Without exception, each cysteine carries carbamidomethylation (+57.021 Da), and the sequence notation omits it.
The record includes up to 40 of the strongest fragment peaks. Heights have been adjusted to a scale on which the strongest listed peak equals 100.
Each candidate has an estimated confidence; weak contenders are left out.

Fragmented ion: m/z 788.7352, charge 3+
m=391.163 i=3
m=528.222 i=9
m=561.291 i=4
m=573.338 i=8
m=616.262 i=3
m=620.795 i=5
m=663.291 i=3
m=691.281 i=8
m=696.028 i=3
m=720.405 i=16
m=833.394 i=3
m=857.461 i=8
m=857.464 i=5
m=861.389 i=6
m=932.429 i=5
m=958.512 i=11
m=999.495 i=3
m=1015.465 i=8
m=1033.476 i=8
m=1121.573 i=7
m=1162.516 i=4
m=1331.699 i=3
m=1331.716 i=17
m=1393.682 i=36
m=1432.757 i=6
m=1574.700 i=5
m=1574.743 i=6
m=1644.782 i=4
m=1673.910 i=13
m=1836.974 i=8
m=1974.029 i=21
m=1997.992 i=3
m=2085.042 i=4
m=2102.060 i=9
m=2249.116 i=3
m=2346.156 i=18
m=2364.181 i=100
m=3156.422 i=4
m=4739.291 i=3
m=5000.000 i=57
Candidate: NFEHYGLATPIYTHFTSPIR, probability 99%
Calculated mass: 2363.1699 Da; Precursor error: +5.9 ppm; Cleavages seen: 11 of 19; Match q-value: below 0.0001; Measured neutral mass: 2363.184 Da
Fragment matches:
391.163  b3
528.222  b4
561.291  y9²⁺
573.338  y5
663.291  a5
691.281  b5
720.405  y6
833.394  a7
857.464  y7
861.389  b7
932.429  b8
958.512  y8
1015.465  b9-H2O
1033.476  b9
1121.573  y9
1331.716  y11
1432.757  y12
1644.782  b14
1673.910  y15
1836.974  y16
1974.029  y17
2085.042  y18-H2O
2364.181  precursor

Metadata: The sample derives from Adineta vaga. The sample: material: whole animal soluble protein extract. The sample was digested using trypsin. Instrument used: timsTOF Pro.